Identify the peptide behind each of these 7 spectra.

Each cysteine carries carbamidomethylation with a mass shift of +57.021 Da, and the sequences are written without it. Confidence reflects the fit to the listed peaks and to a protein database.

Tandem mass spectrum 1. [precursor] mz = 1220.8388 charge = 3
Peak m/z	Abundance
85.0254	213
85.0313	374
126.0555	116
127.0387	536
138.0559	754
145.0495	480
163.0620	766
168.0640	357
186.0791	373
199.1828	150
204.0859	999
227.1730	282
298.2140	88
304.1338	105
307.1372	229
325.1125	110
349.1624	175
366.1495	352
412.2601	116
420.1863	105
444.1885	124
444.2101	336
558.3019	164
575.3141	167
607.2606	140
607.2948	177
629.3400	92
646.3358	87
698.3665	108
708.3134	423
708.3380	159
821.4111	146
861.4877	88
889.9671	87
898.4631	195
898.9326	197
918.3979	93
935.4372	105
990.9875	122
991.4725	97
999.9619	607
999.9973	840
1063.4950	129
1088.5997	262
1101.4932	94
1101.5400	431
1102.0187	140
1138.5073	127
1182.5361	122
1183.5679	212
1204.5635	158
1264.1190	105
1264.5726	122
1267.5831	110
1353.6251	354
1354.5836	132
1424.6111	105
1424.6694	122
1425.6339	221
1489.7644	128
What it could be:
1) LLANYASQN[Glycan:HexNAc2Hex9]ITYHCK - 0.90
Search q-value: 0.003
Identified fragments: [(204.0859, "HexNAc oxonium"), (999.9973, "Y1^2"), (138.0559, "HexNAc fragment oxonium"), (1101.5400, "Y2^2"), (708.3134, "y5"), (186.0791, "HexNAc-H2O oxonium"), (168.0640, "HexNAc-2H2O oxonium"), (444.2101, "y3"), (227.1730, "b2"), (575.3141, "b5"), (558.3019, "b5-17"), (1204.5635, "y10-17"), (199.1828, "a2"), (821.4111, "y6"), (607.2606, "y4"), (1063.4950, "y8"), (1489.7644, "b13"), (1182.5361, "Y3^2"), (412.2601, "b4"), (304.1338, "y4^2"), (935.4372, "y7"), (420.1863, "internal ANYA"), (918.3979, "y7-17"), (629.3400, "b6-17"), (298.2140, "b3")]

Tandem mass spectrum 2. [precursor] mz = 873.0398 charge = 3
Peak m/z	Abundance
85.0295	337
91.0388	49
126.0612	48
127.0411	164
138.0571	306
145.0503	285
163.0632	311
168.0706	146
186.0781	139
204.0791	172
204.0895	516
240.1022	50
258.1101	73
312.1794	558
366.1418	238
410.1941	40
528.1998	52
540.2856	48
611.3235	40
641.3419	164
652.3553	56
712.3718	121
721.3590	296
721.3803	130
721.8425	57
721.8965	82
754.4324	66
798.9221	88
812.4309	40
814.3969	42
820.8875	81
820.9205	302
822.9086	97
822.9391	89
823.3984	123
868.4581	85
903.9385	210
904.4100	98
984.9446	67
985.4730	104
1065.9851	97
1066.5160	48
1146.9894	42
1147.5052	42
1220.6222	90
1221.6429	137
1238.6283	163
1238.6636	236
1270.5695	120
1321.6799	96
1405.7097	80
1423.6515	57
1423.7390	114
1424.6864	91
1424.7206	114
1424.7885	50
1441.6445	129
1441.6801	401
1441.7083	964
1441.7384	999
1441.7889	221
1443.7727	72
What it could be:
1) EQINITLDHR plus an N-glycan near 1378 Da; its composition is open - 0.90
Identified fragments: [(1441.7384, "Y1"), (312.1794, "y2"), (204.0895, "HexNAc oxonium"), (138.0571, "HexNAc fragment oxonium"), (721.3590, "Y1^2"), (366.1418, "HexHexNAc oxonium"), (1238.6636, "Y0"), (903.9385, "Y3^2"), (641.3419, "y5"), (186.0781, "HexNAc-H2O oxonium"), (822.9086, "Y2^2"), (1065.9851, "Y5^2"), (868.4581, "y7"), (258.1101, "b2"), (984.9446, "Y4^2"), (754.4324, "y6"), (528.1998, "Hex2HexNAc oxonium"), (240.1022, "b2-18"), (540.2856, "y4")]

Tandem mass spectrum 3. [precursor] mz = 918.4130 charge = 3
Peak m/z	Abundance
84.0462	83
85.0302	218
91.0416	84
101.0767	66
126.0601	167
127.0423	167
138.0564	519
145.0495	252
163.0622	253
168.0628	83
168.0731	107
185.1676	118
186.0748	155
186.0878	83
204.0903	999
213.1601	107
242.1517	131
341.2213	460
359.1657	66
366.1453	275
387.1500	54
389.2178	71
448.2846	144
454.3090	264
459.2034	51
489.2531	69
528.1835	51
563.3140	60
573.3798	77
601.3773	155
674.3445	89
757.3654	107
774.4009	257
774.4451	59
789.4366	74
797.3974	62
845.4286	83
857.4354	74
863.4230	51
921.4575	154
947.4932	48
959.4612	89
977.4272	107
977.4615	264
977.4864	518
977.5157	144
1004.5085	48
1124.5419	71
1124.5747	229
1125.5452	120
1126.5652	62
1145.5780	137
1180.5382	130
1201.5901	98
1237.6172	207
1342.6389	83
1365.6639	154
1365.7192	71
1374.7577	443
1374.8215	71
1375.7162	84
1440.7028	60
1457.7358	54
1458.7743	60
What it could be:
1) LVQLFPN[Glycan:HexNAc2Hex6]DTSLK - 0.90
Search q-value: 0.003
Identified fragments: [(204.0903, "HexNAc oxonium"), (138.0564, "HexNAc fragment oxonium"), (341.2213, "b3"), (1374.7577, "Y0"), (366.1453, "HexHexNAc oxonium"), (454.3090, "b4"), (774.4009, "y7"), (186.0748, "HexNAc-H2O oxonium"), (601.3773, "b5"), (921.4575, "y8"), (448.2846, "y4"), (1145.5780, "y10-17"), (242.1517, "internal QL"), (185.1676, "a2"), (213.1601, "b2"), (757.3654, "y7-17"), (84.0462, "Q-17 immonium"), (168.0628, "HexNAc-2H2O oxonium"), (573.3798, "a5"), (789.4366, "Y1^2"), (563.3140, "y5"), (528.1835, "Hex2HexNAc oxonium")]

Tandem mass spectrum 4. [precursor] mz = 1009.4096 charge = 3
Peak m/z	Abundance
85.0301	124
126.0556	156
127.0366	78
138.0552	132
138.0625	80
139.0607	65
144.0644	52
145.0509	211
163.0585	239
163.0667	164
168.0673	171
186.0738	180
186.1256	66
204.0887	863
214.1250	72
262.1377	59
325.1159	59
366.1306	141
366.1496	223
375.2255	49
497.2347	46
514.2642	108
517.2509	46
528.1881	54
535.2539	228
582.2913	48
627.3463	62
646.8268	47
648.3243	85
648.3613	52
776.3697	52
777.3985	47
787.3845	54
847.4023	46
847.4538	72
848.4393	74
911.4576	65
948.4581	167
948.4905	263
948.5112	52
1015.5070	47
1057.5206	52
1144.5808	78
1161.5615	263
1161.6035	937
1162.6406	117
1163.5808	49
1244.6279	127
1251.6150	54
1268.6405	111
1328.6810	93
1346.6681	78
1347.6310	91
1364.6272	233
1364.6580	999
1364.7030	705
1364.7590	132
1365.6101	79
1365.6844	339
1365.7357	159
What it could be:
1) N[Glycan:HexNAc2Hex9]VTAQICIDK - 0.90
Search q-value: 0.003
Identified fragments: [(1364.6580, "Y1"), (1161.6035, "Y0"), (204.0887, "HexNAc oxonium"), (948.4905, "y8"), (535.2539, "y4"), (186.0738, "HexNAc-H2O oxonium"), (168.0673, "HexNAc-2H2O oxonium"), (138.0552, "HexNAc fragment oxonium"), (514.2642, "b5"), (186.1256, "a2"), (627.3463, "b6"), (262.1377, "y2"), (528.1881, "Hex2HexNAc oxonium"), (787.3845, "b7"), (144.0644, "HexNAc fragment oxonium"), (375.2255, "y3"), (1015.5070, "b9"), (517.2509, "y4-18"), (497.2347, "b5-17")]

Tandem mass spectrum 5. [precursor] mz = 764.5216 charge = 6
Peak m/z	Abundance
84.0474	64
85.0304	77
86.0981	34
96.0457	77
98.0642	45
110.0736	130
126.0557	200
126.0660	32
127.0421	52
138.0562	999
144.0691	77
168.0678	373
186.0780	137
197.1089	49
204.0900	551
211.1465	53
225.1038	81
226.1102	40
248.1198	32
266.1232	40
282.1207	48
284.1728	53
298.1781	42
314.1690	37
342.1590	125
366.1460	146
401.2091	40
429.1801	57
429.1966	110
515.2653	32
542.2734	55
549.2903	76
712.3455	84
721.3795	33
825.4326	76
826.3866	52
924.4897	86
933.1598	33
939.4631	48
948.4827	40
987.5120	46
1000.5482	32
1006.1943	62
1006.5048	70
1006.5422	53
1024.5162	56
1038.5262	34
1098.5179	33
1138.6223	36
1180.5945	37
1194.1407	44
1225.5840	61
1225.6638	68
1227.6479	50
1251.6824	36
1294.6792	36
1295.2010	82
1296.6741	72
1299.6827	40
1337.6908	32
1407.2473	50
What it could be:
1) FGHSPLVNLTGGLSHASDVVLYHQHK carrying about 1769 Da of N-glycan of unsettled composition - 0.90
Identified fragments: [(138.0562, "HexNAc fragment oxonium"), (204.0900, "HexNAc oxonium"), (168.0678, "HexNAc-2H2O oxonium"), (366.1460, "HexHexNAc oxonium"), (186.0780, "HexNAc-H2O oxonium"), (110.0736, "H immonium"), (342.1590, "b3"), (924.4897, "y7"), (712.3455, "y5"), (825.4326, "y6"), (549.2903, "y4"), (1296.6741, "y11"), (1006.1943, "Y1^3"), (429.1801, "b4"), (542.2734, "internal LYHQ"), (284.1728, "y2"), (1006.5422, "y8-17"), (1407.2473, "Y0^2"), (1227.6479, "y23-18^2"), (282.1207, "internal GHS"), (948.4827, "b9-17"), (266.1232, "internal HQ"), (1180.5945, "b12"), (314.1690, "internal DVV"), (1138.6223, "y9"), (86.0981, "L/I immonium"), (1038.5262, "y19^2")]

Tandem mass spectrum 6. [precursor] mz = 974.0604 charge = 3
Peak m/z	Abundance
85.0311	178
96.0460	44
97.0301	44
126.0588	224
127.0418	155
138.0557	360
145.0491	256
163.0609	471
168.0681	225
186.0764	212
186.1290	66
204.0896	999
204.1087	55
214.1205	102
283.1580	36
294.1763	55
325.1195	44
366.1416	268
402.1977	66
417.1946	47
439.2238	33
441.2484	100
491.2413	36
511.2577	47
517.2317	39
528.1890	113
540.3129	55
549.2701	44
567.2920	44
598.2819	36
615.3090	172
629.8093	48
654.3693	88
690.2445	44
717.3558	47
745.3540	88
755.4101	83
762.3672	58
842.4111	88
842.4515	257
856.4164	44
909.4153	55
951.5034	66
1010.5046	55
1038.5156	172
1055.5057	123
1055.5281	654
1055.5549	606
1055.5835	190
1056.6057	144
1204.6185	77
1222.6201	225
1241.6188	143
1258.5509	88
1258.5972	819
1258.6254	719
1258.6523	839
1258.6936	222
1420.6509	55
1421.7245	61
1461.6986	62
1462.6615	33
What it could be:
1) N[Glycan:HexNAc2Hex9]VSTNVFFK - 0.90
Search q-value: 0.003
Identified fragments: [(204.0896, "HexNAc oxonium"), (1258.6254, "Y1"), (1055.5549, "Y0"), (138.0557, "HexNAc fragment oxonium"), (366.1416, "HexHexNAc oxonium"), (842.4515, "y7"), (168.0681, "HexNAc-2H2O oxonium"), (186.0764, "HexNAc-H2O oxonium"), (615.3090, "b6"), (528.1890, "Hex2HexNAc oxonium"), (214.1205, "b2"), (441.2484, "y3"), (654.3693, "y5"), (745.3540, "b7-17"), (755.4101, "y6"), (402.1977, "b4"), (1461.6986, "Y2"), (762.3672, "b7"), (294.1763, "y2"), (540.3129, "y4"), (629.8093, "Y1^2"), (598.2819, "b6-17")]

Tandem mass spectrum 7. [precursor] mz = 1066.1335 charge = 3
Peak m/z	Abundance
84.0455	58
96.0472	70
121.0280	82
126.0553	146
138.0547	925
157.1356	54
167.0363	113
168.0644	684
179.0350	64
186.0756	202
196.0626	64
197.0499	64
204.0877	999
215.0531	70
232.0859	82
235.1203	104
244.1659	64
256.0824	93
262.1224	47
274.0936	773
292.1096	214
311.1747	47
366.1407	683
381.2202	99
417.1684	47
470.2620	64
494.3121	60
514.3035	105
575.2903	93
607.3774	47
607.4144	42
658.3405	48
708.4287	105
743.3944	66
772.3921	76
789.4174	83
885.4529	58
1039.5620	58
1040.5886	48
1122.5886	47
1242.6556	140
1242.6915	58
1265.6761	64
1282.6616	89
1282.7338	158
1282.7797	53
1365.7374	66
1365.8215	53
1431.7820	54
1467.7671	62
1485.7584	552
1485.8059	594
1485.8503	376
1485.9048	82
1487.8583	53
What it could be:
1) AEFNITLIHPK with an N-glycan of about 1914 Da, composition not settled - 0.90
Identified fragments: [(204.0877, "HexNAc oxonium"), (138.0547, "HexNAc fragment oxonium"), (274.0936, "NeuAc-H2O oxonium"), (168.0644, "HexNAc-2H2O oxonium"), (366.1407, "HexHexNAc oxonium"), (1485.8059, "Y1"), (186.0756, "HexNAc-H2O oxonium"), (1282.7338, "Y0"), (235.1203, "internal HP"), (381.2202, "y3"), (575.2903, "b5"), (789.4174, "b7"), (772.3921, "b7-17"), (743.3944, "Y1^2"), (244.1659, "y2"), (494.3121, "y4"), (84.0455, "E-18 immonium"), (1039.5620, "b9")]

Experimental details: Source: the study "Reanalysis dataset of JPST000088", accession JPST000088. Species sampled: Homo sapiens. Protein digestion was performed with trypsin. MS instrument: TripleTOF 5600.